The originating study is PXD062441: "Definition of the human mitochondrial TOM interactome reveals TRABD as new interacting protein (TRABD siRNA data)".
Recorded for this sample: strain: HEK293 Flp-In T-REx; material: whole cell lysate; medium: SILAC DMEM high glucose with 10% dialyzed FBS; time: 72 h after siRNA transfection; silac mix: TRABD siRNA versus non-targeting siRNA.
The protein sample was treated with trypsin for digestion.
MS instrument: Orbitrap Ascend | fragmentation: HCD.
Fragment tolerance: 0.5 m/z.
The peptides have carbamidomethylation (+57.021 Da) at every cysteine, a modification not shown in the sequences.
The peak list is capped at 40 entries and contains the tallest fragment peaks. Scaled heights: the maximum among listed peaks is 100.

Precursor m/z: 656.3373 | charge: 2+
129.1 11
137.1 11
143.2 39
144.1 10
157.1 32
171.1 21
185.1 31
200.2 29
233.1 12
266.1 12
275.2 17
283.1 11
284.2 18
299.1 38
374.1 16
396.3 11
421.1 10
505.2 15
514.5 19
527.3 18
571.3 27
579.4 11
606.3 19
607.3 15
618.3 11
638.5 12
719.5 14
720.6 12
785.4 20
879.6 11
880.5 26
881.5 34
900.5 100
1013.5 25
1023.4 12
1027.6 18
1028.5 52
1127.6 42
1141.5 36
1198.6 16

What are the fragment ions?
283.1 (y2 +QK(+8)), 396.3 (y3 +L), 900.5 (y7), 1013.5 (y8 +I), 1127.6 (y9 +N), 1198.6 (y10 +A), 185.1 (b2 +LA), 299.1 (b3 +N), 137.1 (y1-H2O), 266.1 (y2-NH3), 157.1 (a2), 527.3 (y4 or b5), 638.5 (y5-H2O or b6-H2O), 785.4 (y6 or b7)

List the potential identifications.
1. LANIDEEMLQK(+8) (confidence 0.99)

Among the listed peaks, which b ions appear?
b2 and b3.

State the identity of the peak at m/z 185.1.
m/z 185.1 is b2: the first 2 residues (LA), charge 1+.

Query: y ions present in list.
y2, y3, y7, y8, y9 and y10.

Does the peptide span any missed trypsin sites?
Zero.